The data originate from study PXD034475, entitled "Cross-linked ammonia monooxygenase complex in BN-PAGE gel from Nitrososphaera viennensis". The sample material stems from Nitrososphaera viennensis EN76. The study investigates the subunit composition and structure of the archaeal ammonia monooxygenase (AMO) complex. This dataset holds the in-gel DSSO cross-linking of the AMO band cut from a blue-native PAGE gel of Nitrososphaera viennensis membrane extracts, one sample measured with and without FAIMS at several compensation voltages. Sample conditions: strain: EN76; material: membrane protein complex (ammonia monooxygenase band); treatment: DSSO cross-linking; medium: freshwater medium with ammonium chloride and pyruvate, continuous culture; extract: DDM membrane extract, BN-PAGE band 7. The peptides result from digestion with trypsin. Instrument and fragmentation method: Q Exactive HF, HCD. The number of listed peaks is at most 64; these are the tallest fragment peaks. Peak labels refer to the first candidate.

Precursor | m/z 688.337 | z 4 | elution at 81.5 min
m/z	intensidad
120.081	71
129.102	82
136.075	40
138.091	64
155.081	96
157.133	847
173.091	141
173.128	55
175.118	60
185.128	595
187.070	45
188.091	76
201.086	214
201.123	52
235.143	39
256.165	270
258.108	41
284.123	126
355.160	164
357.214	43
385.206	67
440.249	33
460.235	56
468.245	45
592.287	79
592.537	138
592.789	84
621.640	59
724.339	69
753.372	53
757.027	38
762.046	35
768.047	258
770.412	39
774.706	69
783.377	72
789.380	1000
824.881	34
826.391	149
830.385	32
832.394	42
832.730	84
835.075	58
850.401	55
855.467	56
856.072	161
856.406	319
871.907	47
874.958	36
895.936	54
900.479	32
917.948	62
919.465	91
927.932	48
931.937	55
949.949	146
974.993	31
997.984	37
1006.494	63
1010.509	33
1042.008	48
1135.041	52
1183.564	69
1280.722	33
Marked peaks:
175.118  y1
919.465  y8
460.235  y8++
871.907  y16++
949.949  y18++
1006.494  y19++
1042.008  y20++
1135.041  y22++
1183.564  y23++
185.128  b2
256.165  b3
385.206  b4
855.467  y8-CH4SO
917.948  y18-CH4SO++
997.984  y19-NH3++
157.133  a2
357.214  a4
258.108  internal GEA
284.123  internal EPG
355.160  internal AEPG
468.245  internal PGEAI
Candidate sequences:
  ALAEPGEAIGVVTAQSIGEPGTQM[+15.9949]TLR with a calcium ion in place of two protons (+37.947 Da); the site is not settled: unlikely, 30%
  ALAEPGEAIGVVTAQSIGEP[+15.9949]GTQMTLR, carrying a calcium ion in place of two protons (+37.947 Da) at an undetermined site: unlikely, 10%
The fragments leave the site open.